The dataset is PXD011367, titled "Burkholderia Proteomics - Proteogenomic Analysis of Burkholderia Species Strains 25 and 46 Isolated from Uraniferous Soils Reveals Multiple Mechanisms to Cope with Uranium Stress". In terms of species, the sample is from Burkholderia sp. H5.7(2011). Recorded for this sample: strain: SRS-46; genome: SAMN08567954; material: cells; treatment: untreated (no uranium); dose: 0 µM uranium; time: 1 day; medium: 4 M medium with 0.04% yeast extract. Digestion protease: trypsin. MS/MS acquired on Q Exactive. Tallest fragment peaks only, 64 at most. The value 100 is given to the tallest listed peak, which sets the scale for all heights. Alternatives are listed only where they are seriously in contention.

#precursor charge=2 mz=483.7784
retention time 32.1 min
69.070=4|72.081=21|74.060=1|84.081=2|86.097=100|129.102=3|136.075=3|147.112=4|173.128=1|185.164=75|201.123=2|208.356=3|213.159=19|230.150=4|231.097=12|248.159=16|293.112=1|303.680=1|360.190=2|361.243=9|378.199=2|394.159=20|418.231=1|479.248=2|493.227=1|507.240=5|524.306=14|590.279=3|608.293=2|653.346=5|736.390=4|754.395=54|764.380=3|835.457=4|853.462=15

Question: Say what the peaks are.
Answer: 72.08 -> V immonium, 74.06 -> T immonium, 84.08 -> K-NH3 immonium, 86.10 -> L/I immonium, 129.10 -> y1-H2O, 136.08 -> Y immonium, 147.11 -> y1, 173.13 -> VT-CO internal, 185.16 -> a2, 201.12 -> VT internal, 213.16 -> b2, 230.15 -> y2-H2O, 231.10 -> TE internal, 248.16 -> y2, 293.11 -> EY internal, 360.19 -> YLT-H2O internal, 361.24 -> y3, 378.20 -> YLT internal, 394.16 -> TEY internal, 418.23 -> y7-H2O^2, 493.23 -> VTEY internal, 507.24 -> TEYL internal, 524.31 -> y4, 653.35 -> y5, 736.39 -> y6-H2O, 754.40 -> y6, 835.46 -> y7-H2O, 853.46 -> y7

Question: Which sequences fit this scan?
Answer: IVTEYLTK (prob. 99%)

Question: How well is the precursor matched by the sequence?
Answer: The theoretical value, m/z 483.7790, yields a relative error of -1.1 ppm.